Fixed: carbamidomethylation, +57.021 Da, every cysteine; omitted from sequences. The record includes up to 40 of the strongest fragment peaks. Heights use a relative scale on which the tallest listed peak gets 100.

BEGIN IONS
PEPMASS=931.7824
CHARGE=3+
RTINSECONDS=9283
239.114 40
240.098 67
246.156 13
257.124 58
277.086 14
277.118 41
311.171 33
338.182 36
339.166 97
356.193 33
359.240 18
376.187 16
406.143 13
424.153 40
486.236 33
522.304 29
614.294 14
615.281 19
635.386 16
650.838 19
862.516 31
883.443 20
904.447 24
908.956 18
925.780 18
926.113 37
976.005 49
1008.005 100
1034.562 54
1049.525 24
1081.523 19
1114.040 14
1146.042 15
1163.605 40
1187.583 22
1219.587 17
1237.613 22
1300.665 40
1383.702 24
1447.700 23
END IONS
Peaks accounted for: 246.156 (y2 +AR); 359.240 (y3 +L); 522.304 (y4 +Y); 635.386 (y5 +L); 862.516 (y7 +NL); 1034.562 (y9 +GD); 1163.605 (y10 +E); 1300.665 (y11 +H); 650.838 (y11^2+); 1447.700 (y12 +M[+15.9949]); 908.956 (y17^2+); 1008.005 (y19^2+ +PT); 1081.523 (y20^2+ +M[+15.9949]); 1146.042 (y21^2+ +E); 1219.587 (y22^2+ +F); 257.124 (b2 +QQ); 356.193 (b3 +V); 1383.702 (y12-CH4SO); 976.005 (y19-CH4SO^2+); 1049.525 (y20-CH4SO^2+); 1114.040 (y21-CH4SO^2+); 1187.583 (y22-CH4SO^2+); 239.114 (b2-H2O); 240.098 (b2-NH3); 338.182 (b3-H2O); 339.166 (b3-NH3); 486.236 (b4-NH3); 614.294 (b5-H2O); 615.281 (b5-NH3); 925.780 (precursor-H2O^3+); 926.113 (precursor-NH3^3+); 277.086 (internal EM[+15.9949]); 277.118 (internal FE); 376.187 (internal VFE); 406.143 (internal FEM[+15.9949]-H2O); 424.153 (internal FEM[+15.9949])
Likeliest peptide: QQVFEM[+15.9949]PTGGAAIM[+15.9949]HEGDNLLYLAR (confidence 0.99)
Theoretical neutral mass: 2792.3262 Da | Precursor error: -0.3 ppm | Matched intensity: 92% | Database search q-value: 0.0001 | Precursor neutral mass: 2792.325 Da

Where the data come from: The digest was prepared with trypsin. These are HCD spectra acquired on Q Exactive.